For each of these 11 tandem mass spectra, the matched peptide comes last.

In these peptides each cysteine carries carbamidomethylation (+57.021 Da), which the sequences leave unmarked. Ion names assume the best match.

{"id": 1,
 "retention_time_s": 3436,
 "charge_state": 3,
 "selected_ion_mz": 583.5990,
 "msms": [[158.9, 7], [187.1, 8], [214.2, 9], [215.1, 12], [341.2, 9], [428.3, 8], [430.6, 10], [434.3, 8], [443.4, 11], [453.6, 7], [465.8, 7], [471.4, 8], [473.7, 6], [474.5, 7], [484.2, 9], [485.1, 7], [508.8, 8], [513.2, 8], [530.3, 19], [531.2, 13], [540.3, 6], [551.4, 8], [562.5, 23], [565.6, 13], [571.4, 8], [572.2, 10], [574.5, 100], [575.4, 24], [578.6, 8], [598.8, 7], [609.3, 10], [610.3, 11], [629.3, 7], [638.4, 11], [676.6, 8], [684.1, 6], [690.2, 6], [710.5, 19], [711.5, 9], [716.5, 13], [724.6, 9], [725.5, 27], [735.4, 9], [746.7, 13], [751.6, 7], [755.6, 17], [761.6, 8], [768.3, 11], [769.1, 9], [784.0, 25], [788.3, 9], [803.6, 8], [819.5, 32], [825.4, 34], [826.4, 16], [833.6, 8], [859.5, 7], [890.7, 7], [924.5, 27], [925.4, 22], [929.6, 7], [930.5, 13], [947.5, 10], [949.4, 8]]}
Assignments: y5 530.3 | y6 +V 629.3 | y7 +S 716.5 | y8 +S 803.6 | y16++ 825.4 | b2 +VD 215.1 | b5 +VEE 572.2 | b7 +SE 788.3 | b8 +A 859.5 | b8++ 430.6 | b12++ 610.3 | b14++ +SI 710.5 | a2 187.1 | y4 or b4 443.4
Proposed peptides:
1) VDVEESEASSSVSISHS (prob. 0.90)
Mods: none
Precursor mass error: +0.2 ppm
Explained intensity: 21%

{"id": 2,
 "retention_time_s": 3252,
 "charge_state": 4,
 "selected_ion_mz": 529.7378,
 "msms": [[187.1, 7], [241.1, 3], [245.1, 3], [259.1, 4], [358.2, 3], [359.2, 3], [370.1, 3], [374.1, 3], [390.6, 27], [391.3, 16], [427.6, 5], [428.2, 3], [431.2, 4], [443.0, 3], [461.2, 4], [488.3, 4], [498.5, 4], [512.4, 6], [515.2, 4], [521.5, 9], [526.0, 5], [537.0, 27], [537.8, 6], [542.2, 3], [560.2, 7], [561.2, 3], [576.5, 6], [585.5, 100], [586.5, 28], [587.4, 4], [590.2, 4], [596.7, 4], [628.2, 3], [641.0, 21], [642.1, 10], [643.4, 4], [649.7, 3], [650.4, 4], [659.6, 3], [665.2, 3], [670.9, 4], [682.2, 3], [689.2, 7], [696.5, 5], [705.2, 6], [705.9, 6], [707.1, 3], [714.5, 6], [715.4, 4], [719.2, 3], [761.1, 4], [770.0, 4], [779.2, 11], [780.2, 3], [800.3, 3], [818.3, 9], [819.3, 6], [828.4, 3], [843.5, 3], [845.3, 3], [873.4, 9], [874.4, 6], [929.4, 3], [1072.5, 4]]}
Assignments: y3 +PFK 391.3 | y6 +YHH 828.4 | y8 +PF 1072.5 | y8++ 537.0 | y9++ +P 585.5 | y9+++ 390.6 | y11++ +EE 714.5 | y12++ +E 779.2 | y13++ +E 843.5 | b2 +VS 187.1 | b4 +DE 431.2 | b5 +E 560.2 | b6 +E 689.2 | b7 +E 818.3 | y10-H2O++ 641.0 | b5-H2O 542.2 | b7-H2O 800.3 | b5 isotope 561.2 | b7 isotope 819.3
Proposed peptides:
1) VSDEEEEEPPFYHHPFK (prob. 0.99)
Mods: none
Precursor mass error: -0.0 ppm
Explained intensity: 55%

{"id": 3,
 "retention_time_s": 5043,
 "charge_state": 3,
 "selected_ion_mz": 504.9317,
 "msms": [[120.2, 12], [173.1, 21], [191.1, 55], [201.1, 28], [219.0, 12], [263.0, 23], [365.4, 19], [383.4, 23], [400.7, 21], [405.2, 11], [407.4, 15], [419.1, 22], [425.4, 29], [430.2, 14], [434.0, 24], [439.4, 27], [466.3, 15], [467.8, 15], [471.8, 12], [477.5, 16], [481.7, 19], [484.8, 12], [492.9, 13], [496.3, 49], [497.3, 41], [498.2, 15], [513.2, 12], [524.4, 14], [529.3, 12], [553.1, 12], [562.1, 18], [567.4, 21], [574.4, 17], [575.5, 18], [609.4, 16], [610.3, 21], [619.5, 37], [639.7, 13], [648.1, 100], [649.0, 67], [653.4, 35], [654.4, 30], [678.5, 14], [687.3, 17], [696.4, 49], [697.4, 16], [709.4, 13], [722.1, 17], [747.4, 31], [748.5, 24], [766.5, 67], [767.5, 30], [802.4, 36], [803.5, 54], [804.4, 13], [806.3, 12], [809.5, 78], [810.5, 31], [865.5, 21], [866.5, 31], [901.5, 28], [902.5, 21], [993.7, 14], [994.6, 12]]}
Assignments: y3 +LHR 425.4 | y4 +V 524.4 | y5 +E 653.4 | y6 +I 766.5 | y7 +V 865.5 | y9 +GA 993.7 | y10++ +E 562.1 | y11++ +D 619.5 | y12++ +G 648.1 | b2 +AF 219.0 | b8 747.4 | b2-H2O 201.1 | b8-H2O++ 365.4 | a2 191.1 | imm. F 120.2 | y6 isotope 767.5
Proposed peptides:
1) AFGDEGAVIEVLHR (prob. 0.99)
Mods: none
Precursor mass error: +0.0 ppm
Explained intensity: 32%

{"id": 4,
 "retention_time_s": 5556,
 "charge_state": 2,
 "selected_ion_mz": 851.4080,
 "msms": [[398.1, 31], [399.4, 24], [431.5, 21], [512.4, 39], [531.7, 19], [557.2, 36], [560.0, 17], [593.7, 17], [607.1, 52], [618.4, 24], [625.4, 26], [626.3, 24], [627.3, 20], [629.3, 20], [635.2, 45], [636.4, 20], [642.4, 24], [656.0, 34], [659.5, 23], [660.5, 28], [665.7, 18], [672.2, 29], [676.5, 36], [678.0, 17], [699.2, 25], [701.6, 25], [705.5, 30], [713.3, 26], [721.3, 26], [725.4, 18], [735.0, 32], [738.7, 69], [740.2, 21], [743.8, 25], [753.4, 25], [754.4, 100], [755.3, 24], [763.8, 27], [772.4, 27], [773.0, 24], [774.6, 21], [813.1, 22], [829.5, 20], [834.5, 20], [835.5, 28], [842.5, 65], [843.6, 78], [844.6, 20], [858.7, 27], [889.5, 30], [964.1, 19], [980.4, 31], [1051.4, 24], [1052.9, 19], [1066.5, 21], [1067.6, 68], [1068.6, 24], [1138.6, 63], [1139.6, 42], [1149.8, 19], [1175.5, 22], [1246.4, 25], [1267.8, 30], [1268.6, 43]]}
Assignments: y3 +HIE 398.1 | y4 +N 512.4 | y5 +I 625.4 | y6 +L 738.7 | y8 +NQ 980.4 | y9 +S 1067.6 | y10 +A 1138.6 | y11 +E 1267.8 | y13++ +FE 772.4 | b6 635.2 | p-H2O++ 842.5 | y9 isotope 1068.6 | y10 isotope 1139.6
Proposed peptides:
1) ASFEEASNQLINHIE (prob. 0.99)
Mods: none
Precursor mass error: +0.5 ppm
Explained intensity: 29%

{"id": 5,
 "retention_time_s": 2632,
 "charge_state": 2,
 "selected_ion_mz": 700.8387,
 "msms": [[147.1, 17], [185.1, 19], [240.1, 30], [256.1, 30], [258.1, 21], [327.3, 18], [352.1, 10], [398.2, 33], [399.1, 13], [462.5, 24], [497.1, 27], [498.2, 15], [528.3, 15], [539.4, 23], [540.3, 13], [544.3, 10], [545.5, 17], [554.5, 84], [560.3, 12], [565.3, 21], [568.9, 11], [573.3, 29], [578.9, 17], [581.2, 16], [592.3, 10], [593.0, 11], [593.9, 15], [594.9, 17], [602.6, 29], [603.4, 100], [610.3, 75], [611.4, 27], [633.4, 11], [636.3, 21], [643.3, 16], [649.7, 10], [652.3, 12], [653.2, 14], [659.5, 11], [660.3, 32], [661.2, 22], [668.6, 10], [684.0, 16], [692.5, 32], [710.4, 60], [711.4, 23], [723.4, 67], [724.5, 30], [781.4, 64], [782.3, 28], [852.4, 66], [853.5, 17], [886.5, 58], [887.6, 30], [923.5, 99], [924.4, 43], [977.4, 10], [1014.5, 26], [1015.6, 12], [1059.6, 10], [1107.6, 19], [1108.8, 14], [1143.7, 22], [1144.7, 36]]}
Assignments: y1 +K 147.1 | y4 +TQY 539.4 | y5 +A 610.3 | y6 +I 723.4 | y7 +Y 886.5 | y8 +Q 1014.5 | y9 +E 1143.7 | y10++ +Q 636.3 | b2 +EQ 258.1 | y5-H2O 592.3 | b2-H2O 240.1 | b4-H2O 497.1 | b5-H2O 660.3 | y5 isotope 611.4 | y6 isotope 724.5 | y7 isotope 887.6 | y8 isotope 1015.6
Proposed peptides:
1) EQEQYIATQYK (prob. 0.99)
Mods: none
Precursor mass error: +0.6 ppm
Explained intensity: 30%

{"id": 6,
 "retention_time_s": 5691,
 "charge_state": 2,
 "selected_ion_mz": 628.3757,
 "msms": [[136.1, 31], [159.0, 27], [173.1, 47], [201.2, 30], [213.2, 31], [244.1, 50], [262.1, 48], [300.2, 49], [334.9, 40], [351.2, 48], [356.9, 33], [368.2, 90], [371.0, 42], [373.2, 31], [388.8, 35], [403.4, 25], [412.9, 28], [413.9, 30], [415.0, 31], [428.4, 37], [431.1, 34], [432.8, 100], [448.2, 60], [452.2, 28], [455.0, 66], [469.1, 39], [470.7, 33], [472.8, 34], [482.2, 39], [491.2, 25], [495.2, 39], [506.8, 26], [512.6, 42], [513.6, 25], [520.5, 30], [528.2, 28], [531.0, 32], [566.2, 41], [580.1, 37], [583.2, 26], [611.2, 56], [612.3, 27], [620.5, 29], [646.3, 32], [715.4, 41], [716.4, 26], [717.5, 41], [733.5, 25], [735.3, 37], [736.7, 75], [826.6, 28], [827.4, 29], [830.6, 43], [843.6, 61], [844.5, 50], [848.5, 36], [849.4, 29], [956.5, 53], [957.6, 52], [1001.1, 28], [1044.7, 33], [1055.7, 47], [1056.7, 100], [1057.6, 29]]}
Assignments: y2 +PK 244.1 | y7 715.4 | y8 +Q 843.6 | y9 +L 956.5 | y10 +V 1055.7 | y10++ 528.2 | b2 +TV 201.2 | b3 +V 300.2 | a2 173.1
Proposed peptides:
1) TVVLQAMGLVPK (prob. 0.99)
Mods: none
Precursor mass error: -0.1 ppm
Explained intensity: 16%

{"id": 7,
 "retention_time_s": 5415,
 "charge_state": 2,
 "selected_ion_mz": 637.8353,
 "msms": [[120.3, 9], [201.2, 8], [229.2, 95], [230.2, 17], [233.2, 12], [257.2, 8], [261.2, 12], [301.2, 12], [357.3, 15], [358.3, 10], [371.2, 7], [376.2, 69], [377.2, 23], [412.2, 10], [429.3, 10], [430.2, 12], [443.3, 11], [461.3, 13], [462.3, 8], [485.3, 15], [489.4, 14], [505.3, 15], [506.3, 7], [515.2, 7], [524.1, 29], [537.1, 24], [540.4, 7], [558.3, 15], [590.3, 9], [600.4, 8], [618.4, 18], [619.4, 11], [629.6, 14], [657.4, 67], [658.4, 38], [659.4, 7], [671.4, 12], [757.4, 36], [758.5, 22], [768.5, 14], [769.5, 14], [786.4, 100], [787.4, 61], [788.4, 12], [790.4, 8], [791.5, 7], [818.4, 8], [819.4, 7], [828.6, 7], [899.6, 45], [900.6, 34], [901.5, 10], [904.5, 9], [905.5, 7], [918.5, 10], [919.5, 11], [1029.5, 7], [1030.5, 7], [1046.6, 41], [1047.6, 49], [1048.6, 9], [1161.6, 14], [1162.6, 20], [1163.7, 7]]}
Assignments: y3 +KPL 357.3 | y4 +Q 485.3 | y6 +GD 657.4 | y7 +E 786.4 | y8 +L 899.6 | y9 +F 1046.6 | y10 +D 1161.6 | b3 +LDF 376.2 | b4 +L 489.4 | b5 +E 618.4 | b7 +GD 790.4 | b8 +Q 918.5 | y7-H2O 768.5 | y7-NH3 769.5 | a2 201.2 | a4 461.3 | a5 590.3 | y2 or b2 229.2 | y9++ or b9++ 524.1 | imm. F 120.3 | b3 isotope 377.2 | y6 isotope 658.4 | y7 isotope 787.4
Proposed peptides:
1) LDFLEGDQKPL (prob. 0.99)
Mods: none
Precursor mass error: +0.5 ppm
Explained intensity: 58%

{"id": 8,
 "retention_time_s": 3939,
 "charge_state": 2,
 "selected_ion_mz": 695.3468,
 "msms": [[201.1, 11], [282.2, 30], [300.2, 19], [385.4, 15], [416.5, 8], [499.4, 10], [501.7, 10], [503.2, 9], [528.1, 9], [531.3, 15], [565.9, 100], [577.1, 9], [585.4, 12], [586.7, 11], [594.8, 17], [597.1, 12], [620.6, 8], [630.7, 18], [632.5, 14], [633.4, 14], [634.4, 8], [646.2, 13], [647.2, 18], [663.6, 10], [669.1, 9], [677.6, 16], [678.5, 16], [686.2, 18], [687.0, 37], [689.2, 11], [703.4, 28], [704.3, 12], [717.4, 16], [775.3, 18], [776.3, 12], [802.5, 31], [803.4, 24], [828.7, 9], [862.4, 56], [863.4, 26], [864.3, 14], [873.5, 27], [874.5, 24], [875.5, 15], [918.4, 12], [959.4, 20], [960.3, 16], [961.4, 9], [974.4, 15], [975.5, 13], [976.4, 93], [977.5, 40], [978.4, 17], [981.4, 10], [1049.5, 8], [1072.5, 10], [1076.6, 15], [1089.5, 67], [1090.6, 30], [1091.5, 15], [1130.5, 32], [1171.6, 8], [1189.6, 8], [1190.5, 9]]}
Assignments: y4 531.3 | y5 +D 646.2 | y6 +E 775.3 | y7 +S 862.4 | y8 +N[Deamidated] 977.5 | y10 +VL 1189.6 | b2 +LS 201.1 | b3 +V 300.2 | y9-H2O 1072.5 | y10-H2O 1171.6 | b3-H2O 282.2 | p-H2O++ 686.2 | y7 isotope 863.4 | y8 isotope 978.4
Proposed peptides:
1) LSVLN[Deamidated]SEDELNR (prob. 0.98)
Mods: deamidation on N5
Precursor mass error: +0.5 ppm
Explained intensity: 23%

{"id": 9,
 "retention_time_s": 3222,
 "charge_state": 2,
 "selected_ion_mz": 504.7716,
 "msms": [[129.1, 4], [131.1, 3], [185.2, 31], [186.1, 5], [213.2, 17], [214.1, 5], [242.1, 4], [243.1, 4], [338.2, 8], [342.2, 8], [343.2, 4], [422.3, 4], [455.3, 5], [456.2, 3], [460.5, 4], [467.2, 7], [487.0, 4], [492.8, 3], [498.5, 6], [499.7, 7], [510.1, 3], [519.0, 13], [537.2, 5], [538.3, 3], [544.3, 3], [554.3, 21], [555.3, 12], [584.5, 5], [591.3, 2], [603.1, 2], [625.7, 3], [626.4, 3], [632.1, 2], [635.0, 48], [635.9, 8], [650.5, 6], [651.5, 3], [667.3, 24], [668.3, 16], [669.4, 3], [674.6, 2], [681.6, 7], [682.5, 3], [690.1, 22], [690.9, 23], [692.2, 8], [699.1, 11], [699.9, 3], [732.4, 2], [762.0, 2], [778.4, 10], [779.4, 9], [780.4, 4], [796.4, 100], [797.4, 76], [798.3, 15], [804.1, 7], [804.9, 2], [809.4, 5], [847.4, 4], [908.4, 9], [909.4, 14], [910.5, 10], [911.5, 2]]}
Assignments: y2 +YR 338.2 | y3 +E 467.2 | y4 +S 554.3 | y5 +I 667.3 | y6 +E 796.4 | y7 +I 909.4 | b2 +VI 213.2 | b3 +E 342.2 | b4 +I 455.3 | y4-NH3 537.2 | y6-H2O 778.4 | a2 185.2 | y7 isotope 910.5
Proposed peptides:
1) VIEISEYR (prob. 0.99)
Mods: none
Precursor mass error: -0.1 ppm
Explained intensity: 39%

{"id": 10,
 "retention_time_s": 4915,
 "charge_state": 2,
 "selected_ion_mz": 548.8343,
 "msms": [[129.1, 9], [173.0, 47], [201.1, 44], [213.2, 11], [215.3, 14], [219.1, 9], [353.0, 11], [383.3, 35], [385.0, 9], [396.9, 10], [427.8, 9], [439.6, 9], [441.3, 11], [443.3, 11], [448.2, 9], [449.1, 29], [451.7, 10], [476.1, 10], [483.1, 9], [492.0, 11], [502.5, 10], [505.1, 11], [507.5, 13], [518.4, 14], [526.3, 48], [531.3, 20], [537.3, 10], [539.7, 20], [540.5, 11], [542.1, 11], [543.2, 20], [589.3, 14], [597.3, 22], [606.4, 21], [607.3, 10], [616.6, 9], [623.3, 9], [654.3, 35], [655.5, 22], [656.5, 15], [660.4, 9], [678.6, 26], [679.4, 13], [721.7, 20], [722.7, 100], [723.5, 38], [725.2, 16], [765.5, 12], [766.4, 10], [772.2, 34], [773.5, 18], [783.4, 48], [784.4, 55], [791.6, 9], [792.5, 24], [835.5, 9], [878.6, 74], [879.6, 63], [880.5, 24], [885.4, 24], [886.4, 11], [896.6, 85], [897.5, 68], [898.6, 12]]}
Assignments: y2 +LS 219.1 | y5 +PPI 526.3 | y6 +K 654.3 | y7 +E 783.4 | y8 +I 896.6 | b2 +SL 201.1 | b4 +IE 443.3 | b7 +KPP 765.5 | b8 +I 878.6 | a2 173.0 | b7++ or y7-H2O++ 383.3 | p-H2O++ 539.7
Proposed peptides:
1) SLIEKPPILS (prob. 0.99)
Mods: none
Precursor mass error: +0.1 ppm
Explained intensity: 32%

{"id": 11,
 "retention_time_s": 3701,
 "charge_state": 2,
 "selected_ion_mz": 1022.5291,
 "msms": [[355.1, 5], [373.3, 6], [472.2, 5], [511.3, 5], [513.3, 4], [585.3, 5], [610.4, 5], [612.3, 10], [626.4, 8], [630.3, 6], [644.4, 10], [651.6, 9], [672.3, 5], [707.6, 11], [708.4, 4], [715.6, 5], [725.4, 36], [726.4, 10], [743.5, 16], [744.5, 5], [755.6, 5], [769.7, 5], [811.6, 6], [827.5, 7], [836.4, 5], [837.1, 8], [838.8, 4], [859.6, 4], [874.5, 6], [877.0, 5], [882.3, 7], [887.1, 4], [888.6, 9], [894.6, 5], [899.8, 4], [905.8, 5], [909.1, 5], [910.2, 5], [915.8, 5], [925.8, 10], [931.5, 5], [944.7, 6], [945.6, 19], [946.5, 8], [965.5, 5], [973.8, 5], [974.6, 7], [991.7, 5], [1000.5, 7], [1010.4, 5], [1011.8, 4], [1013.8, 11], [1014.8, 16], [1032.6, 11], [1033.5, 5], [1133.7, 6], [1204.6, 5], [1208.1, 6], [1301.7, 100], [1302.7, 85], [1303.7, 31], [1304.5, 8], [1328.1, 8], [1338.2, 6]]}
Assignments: y9 945.6 | y10 +S 1032.6 | y11 +T 1133.7 | y12 +A 1204.6 | y13 +P 1301.7 | y13++ 651.6 | b4 373.3 | b5 +V 472.2 | b7 +GT 630.3 | b8 +L 743.5 | b4-H2O 355.1 | b6-H2O 511.3 | b7-H2O 612.3 | b8-H2O 725.4 | p-H2O++ 1013.8 | b8-H2O isotope 726.4 | b8 isotope 744.5 | y9 isotope 946.5 | y10 isotope 1033.5 | y13 isotope 1302.7
Proposed peptides:
1) VDSAVGTLPATSPQSTSVQAK (prob. 0.90)
Mods: none
Precursor mass error: -2.3 ppm
Explained intensity: 55%

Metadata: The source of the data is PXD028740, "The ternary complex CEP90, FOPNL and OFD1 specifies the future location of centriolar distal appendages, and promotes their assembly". Sample source (organism): Homo sapiens. Sample conditions: strain: HEK293 Flp-In T-REx; material: centrosome-nucleus complexes; extract: streptavidin pull-down (BioID). Proteolysis was carried out with trypsin. The spectra come from Orbitrap Fusion, and fragmentation was by CID. MS2 resolution: low (0.5 m/z tolerance).